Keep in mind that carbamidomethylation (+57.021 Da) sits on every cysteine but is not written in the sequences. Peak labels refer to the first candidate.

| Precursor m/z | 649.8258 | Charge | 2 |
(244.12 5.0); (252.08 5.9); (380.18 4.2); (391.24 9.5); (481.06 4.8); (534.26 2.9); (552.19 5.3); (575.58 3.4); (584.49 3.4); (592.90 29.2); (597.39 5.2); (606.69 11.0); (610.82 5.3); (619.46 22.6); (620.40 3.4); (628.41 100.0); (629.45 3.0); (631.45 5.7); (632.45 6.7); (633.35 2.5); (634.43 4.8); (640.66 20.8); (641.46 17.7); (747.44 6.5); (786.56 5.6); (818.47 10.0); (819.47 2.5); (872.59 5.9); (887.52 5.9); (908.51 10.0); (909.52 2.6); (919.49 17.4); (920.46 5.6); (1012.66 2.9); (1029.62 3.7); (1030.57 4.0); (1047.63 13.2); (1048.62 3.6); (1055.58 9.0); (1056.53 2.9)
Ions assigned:
* 244.12 = y2
* 252.08 = b2
* 380.18 = b3
* 391.24 = y3
* 481.06 = b4
* 534.26 = b5-H2O
* 552.19 = b5
* 592.90 = y10²⁺
* 634.43 = y5
* 640.66 = prec-H2O²⁺
* 747.44 = y6
* 818.47 = y7
* 819.47 = y7 iso1
* 908.51 = b8
* 909.52 = b8 iso1
* 919.49 = y8
* 920.46 = y8 iso1
* 1029.62 = y9-H2O
* 1030.57 = y9-NH3
* 1047.63 = y9
* 1048.62 = y9 iso1
* 1055.58 = b9
* 1056.53 = b9 iso1
Candidates: {"[Carbamyl]-AHQTALQDFPK": "probable, 85%"}
Modified residues: carbamylation on the N-terminus
Elemental formula: C57H87N17O18
Backbone bonds with an ion: 8 of 10
Source protein: Putative RNase YutE (yutE, O32126)
Location: 117-127
Observed mass: 1297.637 Da
Residues the ladder does not order: Q7-D8, P10-K11

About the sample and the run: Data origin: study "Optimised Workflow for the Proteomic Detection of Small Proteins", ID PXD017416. organism=Bacillus subtilis subsp. subtilis str. 168. Conditions of this sample: strain: 168 trp+; material: cells; extract: Lys-C digest; method: LTQ Orbitrap Elite, CID. Fragmentation used: CID. Fragment tolerance: 0.5 m/z.